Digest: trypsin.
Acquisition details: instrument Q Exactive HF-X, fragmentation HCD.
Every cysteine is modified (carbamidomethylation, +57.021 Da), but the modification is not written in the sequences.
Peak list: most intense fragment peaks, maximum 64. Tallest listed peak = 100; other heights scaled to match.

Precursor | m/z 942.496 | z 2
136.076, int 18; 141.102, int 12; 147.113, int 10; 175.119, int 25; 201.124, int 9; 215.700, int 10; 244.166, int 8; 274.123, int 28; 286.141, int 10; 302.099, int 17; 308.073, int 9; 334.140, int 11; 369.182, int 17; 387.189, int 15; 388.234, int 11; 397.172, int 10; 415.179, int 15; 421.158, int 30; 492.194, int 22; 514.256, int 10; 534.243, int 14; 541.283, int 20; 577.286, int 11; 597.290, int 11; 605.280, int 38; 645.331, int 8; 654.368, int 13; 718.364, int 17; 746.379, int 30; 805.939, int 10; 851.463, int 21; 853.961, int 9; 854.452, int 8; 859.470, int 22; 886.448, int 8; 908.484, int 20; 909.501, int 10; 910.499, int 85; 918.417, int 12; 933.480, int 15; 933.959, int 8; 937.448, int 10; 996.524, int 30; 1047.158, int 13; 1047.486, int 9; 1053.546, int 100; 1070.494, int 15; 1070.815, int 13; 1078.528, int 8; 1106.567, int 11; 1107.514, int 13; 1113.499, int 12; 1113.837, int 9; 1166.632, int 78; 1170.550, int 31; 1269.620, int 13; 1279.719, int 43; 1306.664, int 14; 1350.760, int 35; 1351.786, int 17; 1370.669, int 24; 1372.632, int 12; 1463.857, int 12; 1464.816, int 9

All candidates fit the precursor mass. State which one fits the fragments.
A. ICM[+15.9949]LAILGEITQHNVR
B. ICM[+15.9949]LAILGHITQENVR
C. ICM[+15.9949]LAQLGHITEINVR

Choice B (ICM[+15.9949]LAILGHITQENVR).

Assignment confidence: very strong
Peak assignments: y1 at 175.119, y3 at 388.234, y5 at 645.331, y6 at 746.379, y7 at 859.470, y8 at 996.524, y9 at 1053.546, y10 at 1166.632, y11 at 1279.719, y12 at 1350.760, y14^2 at 805.939, b2 at 274.123, b3 at 421.158, b4 at 534.243, b5 at 605.280, b6 at 718.364, b5-CH4SO at 541.283, b6-CH4SO at 654.368, a5 at 577.286, parent-CH4SO^2 at 910.499, int(CM[+15.9949]) at 308.073, int(CM[+15.9949]LA) at 492.194